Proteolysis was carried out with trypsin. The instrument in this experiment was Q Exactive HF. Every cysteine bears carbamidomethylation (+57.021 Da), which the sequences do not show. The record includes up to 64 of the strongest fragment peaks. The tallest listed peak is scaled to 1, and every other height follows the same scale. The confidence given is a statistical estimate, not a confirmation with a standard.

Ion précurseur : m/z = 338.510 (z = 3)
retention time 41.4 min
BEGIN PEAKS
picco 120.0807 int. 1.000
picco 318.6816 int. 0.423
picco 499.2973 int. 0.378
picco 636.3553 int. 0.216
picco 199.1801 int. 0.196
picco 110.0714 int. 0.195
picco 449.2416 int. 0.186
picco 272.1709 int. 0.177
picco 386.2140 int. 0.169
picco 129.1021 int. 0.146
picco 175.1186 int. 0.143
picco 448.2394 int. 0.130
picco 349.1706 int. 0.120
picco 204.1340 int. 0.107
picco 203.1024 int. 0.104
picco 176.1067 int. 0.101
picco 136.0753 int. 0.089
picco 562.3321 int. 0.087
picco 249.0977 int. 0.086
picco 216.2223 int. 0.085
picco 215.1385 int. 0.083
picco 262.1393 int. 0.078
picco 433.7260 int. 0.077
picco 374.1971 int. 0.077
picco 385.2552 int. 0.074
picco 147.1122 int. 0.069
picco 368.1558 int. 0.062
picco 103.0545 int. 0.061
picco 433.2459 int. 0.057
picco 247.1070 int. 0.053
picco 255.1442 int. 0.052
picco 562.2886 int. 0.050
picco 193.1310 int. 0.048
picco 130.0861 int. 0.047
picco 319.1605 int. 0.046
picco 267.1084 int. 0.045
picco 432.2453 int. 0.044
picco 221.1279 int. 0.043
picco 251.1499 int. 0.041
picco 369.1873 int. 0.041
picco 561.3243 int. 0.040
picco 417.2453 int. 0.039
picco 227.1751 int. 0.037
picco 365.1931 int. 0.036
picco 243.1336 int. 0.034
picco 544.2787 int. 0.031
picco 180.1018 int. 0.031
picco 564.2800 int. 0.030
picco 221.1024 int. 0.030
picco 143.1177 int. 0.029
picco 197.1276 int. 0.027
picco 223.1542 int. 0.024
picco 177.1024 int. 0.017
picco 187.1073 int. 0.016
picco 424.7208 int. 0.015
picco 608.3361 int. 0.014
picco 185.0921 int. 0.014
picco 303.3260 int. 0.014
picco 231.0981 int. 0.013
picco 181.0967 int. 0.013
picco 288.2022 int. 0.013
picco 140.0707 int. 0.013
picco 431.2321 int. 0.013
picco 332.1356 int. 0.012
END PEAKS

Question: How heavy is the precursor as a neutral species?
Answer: 1012.508 Da = 3 × (m/z − 1.00728).

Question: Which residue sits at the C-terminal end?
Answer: Residue: arginine (R).

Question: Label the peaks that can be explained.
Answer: y1 at 175.1186 | y2 at 272.1709 | y3 at 386.2140 | y4 at 499.2973 | y5 at 636.3553 | y5++ at 318.6816 | y7++ at 433.7260 | y2-NH3 at 255.1442 | y3-NH3 at 369.1873 | y6-H2O++ at 374.1971 | y7-H2O++ at 424.7208 | a2 at 221.1279 | int. TE-CO at 203.1024 | int. HL-CO at 223.1542 | int. TE at 231.0981 | int. EH-H2O at 249.0977 | int. HL at 251.1499 | int. EH at 267.1084 | int. HLN at 365.1931 | int. TEH at 368.1558 | immonium H at 110.0714 | immonium F at 120.0807

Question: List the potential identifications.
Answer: FTEHLNPR
Estimated confidence: almost certain
Also possible: none close

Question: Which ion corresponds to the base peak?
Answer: m/z 120.0807 is assigned as immonium F, that is, the immonium ion of phenylalanine.

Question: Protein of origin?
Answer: ADP/GDP-polyphosphate phosphotransferase (NAMH_0823, B9L9B8, Nautilia profundicola), residues 102 to 109.

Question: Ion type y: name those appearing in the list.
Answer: y1, y2, y3, y4, y5 and y7.